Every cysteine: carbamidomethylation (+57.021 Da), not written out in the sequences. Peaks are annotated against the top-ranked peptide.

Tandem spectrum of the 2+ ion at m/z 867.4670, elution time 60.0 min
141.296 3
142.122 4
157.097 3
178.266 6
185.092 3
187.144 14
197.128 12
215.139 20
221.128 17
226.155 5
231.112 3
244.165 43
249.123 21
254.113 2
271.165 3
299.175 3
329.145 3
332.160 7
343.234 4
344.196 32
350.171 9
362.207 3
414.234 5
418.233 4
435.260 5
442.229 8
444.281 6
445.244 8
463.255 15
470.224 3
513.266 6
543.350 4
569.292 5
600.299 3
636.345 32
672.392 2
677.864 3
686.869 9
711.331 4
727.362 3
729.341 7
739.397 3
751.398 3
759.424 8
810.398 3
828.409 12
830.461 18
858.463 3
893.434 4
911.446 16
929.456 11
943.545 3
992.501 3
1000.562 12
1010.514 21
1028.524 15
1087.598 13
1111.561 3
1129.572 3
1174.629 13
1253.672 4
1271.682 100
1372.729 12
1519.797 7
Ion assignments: 244.165 y2 +PK, 343.234 y3 +V, 444.281 y4 +T, 543.350 y5 +V, 672.392 y6 +E, 759.424 y7 +S, 830.461 y8 +A, 943.545 y9 +I, 1000.562 y10 +G, 1087.598 y11 +S, 1174.629 y12 +S, 1271.682 y13 +P, 636.345 y13++, 1372.729 y14 +T, 686.869 y14++, 1519.797 y15 +F, 215.139 b2 +IT, 362.207 b3 +F, 463.255 b4 +T, 226.155 y2-H2O, 1253.672 y13-H2O, 677.864 y14-H2O++, 751.398 y15-H2O++, 197.128 b2-H2O, 344.196 b3-H2O, 445.244 b4-H2O, 187.144 a2, 435.260 a4, 858.463 prec-H2O++, 157.097 internal PS-CO, 185.092 internal PS, 221.128 internal TF-CO, 231.112 internal TF-H2O, 249.123 internal TF, 329.145 internal PSSG, 332.160 internal TFT-H2O, 350.171 internal TFT, 442.229 internal PSSGI, 513.266 internal PSSGIA
Top hit: ITFTPSSGIASEVTVPK
Chance of being right: 99%
Lower-ranked matches: -
Elemental formula: C78H128N18O26
Calculated monoisotopic mass: 1732.9247 Da
Mass error: -3.0 ppm
Intensity explained: 77%
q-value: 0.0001

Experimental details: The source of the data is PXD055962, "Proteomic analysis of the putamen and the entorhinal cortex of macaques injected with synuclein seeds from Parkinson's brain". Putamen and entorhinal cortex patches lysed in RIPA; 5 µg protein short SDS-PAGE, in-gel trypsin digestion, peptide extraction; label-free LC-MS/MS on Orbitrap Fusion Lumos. Protease: trypsin. Instrument: Orbitrap Fusion Lumos (fragmentation by HCD).